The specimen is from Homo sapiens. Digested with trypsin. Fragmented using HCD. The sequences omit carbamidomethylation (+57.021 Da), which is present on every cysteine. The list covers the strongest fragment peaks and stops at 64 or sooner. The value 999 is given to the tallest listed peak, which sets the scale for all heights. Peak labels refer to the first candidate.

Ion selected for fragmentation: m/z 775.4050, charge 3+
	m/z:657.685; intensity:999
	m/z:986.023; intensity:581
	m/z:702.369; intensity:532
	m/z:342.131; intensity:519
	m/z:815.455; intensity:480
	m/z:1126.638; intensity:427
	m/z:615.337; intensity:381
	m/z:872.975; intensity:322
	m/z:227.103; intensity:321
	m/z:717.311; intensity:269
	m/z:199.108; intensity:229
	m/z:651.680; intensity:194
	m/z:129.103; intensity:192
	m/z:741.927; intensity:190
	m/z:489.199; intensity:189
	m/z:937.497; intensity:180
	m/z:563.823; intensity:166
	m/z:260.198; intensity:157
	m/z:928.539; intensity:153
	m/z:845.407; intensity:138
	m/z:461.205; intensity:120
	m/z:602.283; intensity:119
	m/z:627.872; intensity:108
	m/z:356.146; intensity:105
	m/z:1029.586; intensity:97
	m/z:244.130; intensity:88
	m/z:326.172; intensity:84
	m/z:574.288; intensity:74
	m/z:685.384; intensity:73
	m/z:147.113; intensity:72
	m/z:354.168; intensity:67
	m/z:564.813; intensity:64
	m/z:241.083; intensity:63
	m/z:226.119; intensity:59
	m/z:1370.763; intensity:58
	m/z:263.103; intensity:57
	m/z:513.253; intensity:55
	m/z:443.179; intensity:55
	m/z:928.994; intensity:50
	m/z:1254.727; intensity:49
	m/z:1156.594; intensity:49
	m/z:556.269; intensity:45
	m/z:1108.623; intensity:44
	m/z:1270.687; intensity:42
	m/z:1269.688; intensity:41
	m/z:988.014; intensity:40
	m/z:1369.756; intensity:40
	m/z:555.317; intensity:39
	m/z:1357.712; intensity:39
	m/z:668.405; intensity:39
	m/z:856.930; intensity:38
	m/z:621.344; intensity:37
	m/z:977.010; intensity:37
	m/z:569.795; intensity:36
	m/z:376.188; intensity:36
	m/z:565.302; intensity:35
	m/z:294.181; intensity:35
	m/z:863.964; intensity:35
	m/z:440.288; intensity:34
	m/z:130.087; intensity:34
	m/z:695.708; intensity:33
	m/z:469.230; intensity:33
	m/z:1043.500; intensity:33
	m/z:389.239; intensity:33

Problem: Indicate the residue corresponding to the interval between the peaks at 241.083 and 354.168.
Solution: The two peaks differ by 113.085; this matches leucine or isoleucine (L/I), residue mass 113.084.

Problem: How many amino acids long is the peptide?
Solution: The peptide is 20 residues long.

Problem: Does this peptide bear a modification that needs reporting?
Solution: Yes, it bears cyclisation to pyroglutamate on the N-terminus.

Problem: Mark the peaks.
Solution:
147.113	y1 +K
260.198	y2 +L
389.239	y3 +E
615.337	y5 +PE
702.369	y6 +S
815.455	y7 +L
928.539	y8 +L
1029.586	y9 +T
1126.638	y10 +P
563.823	y10 2+
1254.727	y11 +K
627.872	y11 2+
1369.756	y12 +D
685.384	y12 2+
741.927	y13 2+ +L
872.975	y15 2+ +DF
937.497	y16 2+ +E
986.023	y17 2+ +P
657.685	y17 3+
241.083	b2 +(pyro)-QE
354.168	b3 +I
129.103	y1-H2O
130.087	y1-NH3
1108.623	y10-H2O
863.964	y15-H2O 2+
977.010	y17-H2O 2+
326.172	a3
199.108	internal PT
227.103	internal PE
244.130	internal DK
263.103	internal DF
342.131	internal PED
356.146	internal PEE
376.188	internal DFL
440.288	internal KPTL
443.179	internal SPEE
469.230	internal EIPE
489.199	internal PEDF
602.283	internal PEDFL
717.311	internal PEDFLD
1370.763	y12 isotope

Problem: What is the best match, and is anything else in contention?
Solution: (pyro)-QEIPEDFLDKPTLLSPEELK (confidence 0.99)